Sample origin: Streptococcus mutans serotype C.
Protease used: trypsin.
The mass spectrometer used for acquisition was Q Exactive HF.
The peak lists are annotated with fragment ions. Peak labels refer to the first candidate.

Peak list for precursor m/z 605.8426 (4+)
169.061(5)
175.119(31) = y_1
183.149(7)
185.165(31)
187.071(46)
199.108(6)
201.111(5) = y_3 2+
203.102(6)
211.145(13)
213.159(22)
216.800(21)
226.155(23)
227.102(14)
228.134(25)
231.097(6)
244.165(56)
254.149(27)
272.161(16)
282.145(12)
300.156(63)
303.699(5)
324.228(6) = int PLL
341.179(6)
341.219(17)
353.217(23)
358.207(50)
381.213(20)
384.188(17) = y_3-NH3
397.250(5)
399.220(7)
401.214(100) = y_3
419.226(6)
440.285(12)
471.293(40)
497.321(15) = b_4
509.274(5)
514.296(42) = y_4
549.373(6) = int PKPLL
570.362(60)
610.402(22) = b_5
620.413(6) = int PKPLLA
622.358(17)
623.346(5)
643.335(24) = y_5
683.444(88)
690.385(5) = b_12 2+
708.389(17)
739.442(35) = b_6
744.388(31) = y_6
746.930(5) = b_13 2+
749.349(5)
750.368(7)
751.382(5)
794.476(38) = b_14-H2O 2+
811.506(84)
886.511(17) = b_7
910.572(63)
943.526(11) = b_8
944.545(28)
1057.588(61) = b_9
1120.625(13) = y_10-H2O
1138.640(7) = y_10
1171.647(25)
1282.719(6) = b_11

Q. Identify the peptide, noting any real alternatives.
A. VRQIIEFGNPKPLLATEIPER
Confidence in the match: highly likely

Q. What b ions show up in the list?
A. b4, b5, b6, b7, b8, b9, b11, b12 and b13.